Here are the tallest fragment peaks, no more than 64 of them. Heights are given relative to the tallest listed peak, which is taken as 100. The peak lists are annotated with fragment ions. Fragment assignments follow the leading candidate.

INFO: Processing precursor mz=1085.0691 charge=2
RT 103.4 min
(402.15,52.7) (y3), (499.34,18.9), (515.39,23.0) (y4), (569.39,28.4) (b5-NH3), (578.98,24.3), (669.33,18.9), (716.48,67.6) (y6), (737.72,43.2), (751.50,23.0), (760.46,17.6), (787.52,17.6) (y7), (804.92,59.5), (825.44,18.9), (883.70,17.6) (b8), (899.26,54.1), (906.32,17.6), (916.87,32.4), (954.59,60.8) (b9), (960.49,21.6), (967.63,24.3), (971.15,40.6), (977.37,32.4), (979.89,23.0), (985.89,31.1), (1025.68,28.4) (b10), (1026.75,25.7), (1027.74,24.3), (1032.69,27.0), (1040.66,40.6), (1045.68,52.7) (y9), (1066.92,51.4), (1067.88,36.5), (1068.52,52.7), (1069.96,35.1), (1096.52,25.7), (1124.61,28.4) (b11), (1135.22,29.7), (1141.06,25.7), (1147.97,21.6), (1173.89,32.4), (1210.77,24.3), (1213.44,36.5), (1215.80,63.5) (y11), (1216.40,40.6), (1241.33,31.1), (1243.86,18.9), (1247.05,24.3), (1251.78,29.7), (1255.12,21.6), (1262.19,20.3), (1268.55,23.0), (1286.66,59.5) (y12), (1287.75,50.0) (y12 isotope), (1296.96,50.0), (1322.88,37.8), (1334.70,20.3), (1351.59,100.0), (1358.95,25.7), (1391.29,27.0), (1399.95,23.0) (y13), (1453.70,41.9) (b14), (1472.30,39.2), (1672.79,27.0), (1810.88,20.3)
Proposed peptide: GWNVEALIAAVEEASNLNLR
Posterior probability: 99%
Other candidates: none close
Theoretical neutral mass: 2168.1226 Da
Mass error: +0.5 ppm
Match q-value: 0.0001
From protein: Uncharacterized protein (Tb06.4M18.770, Q584S1)
Location: 518-537
Observed mass: 2168.124 Da

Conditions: The sample was obtained from Trypanosoma brucei brucei TREU927. The sample: strain: TREU927; material: affinity-purified mitoribosomal small subunit assembly intermediate. Peptides were generated by digestion with trypsin. The mass spectrometer was LTQ Orbitrap Elite. Low-resolution MS/MS; allow 0.5 m/z on fragment masses.